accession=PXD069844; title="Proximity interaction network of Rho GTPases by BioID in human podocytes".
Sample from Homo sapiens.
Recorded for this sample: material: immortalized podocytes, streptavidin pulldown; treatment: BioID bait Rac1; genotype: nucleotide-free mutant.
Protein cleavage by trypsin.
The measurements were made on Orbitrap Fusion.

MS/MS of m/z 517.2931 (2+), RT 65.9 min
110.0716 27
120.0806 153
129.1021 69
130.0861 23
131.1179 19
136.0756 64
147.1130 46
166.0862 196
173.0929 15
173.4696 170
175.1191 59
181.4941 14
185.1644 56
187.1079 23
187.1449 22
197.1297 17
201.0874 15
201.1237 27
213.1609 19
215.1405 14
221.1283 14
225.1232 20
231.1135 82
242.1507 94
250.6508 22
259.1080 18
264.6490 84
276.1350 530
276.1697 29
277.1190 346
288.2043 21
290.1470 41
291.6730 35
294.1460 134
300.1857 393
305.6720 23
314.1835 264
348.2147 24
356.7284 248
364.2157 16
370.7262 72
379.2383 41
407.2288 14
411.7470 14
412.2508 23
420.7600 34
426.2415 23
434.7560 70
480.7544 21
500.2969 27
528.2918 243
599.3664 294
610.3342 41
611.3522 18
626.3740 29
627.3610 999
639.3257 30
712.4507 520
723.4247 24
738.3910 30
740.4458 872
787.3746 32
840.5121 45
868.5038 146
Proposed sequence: RK(+58.01)GQVIQF
Confidence: about even, 45%
Marked peaks:
110.0716 27 ?
120.0806 153 imm. F
129.1021 69 ?
130.0861 23 ?
131.1179 19 ?
136.0756 64 ?
147.1130 46 ?
166.0862 196 y1
173.0929 15 ?
173.4696 170 ?
175.1191 59 ?
181.4941 14 ?
185.1644 56 int(VI-CO)
187.1079 23 ?
187.1449 22 ?
197.1297 17 ?
201.0874 15 ?
201.1237 27 ?
213.1609 19 int(VI)
215.1405 14 ?
221.1283 14 ?
225.1232 20 ?
231.1135 82 ?
242.1507 94 int(IQ)
250.6508 22 ?
259.1080 18 ?
264.6490 84 b4²⁺
276.1350 530 y2-H2O
276.1697 29 ?
277.1190 346 y2-NH3
288.2043 21 ?
290.1470 41 ?
291.6730 35 ?
294.1460 134 y2
300.1857 393 ?
305.6720 23 b5-NH3²⁺
314.1835 264 b5²⁺
348.2147 24 ?
356.7284 248 ?
364.2157 16 ?
370.7262 72 b6²⁺
379.2383 41 ?
407.2288 14 y3
411.7470 14 ?
412.2508 23 ?
420.7600 34 ?
426.2415 23 b7-NH3²⁺
434.7560 70 b7²⁺
480.7544 21 ?
500.2969 27 a4
528.2918 243 b4
599.3664 294 a5
610.3342 41 b5-NH3
611.3522 18 ?
626.3740 29 ?
627.3610 999 b5
639.3257 30 ?
712.4507 520 a6
723.4247 24 b6-NH3
738.3910 30 ?
740.4458 872 b6
787.3746 32 ?
840.5121 45 a7
868.5038 146 b7